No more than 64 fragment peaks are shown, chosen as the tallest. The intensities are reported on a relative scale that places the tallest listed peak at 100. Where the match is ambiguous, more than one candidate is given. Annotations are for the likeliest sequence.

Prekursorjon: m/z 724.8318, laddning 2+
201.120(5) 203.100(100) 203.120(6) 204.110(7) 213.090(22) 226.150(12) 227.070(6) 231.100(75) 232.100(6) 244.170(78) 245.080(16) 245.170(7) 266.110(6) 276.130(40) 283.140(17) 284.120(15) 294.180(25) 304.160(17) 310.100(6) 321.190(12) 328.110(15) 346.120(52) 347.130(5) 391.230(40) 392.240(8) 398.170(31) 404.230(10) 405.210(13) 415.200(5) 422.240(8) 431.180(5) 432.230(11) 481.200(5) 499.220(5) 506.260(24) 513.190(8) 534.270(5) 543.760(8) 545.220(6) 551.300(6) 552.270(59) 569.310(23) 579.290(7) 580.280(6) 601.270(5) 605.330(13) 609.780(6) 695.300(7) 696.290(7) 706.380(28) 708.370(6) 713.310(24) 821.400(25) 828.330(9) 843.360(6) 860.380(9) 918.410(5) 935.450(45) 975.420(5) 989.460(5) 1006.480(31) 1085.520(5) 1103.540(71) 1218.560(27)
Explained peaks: y2 +PK (244.17), y3 +F (391.23), y4 +D (506.26), y5 +V (605.33), y6 +T (706.38), y7 +D (821.40), y8 +N (935.45), y9 +A (1006.48), y10 +P (1103.54), y10++ (552.27), y11 +D (1218.56), y11++ (609.78), b2 +TE (231.10), b3 +D (346.12), y8-NH3 (918.41), y9-NH3 (989.46), y10-H2O (1085.52), y10-NH3++ (543.76), y11-NH3++ (601.27), b2-H2O (213.09), b3-H2O (328.11), a2 (203.10), int. PAN (283.14)
Call: TEDPANDTVDFPK
Confidence in the match: very strong, 99%
Modifications: none | Elemental formula: C62H93N15O25 | Calculated mass: 1447.6467 Da | Share of listed intensity explained: 64% | Backbone bonds with an ion: 10 of 12 | Precursor neutral mass: 1447.649 Da | Order not shown by the fragments: T1-E2, P12-K13

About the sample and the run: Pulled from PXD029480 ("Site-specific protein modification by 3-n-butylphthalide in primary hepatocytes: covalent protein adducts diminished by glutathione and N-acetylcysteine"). Species sampled: Rattus norvegicus. Digestion: trypsin. Spectrometer: Q Exactive HF-X.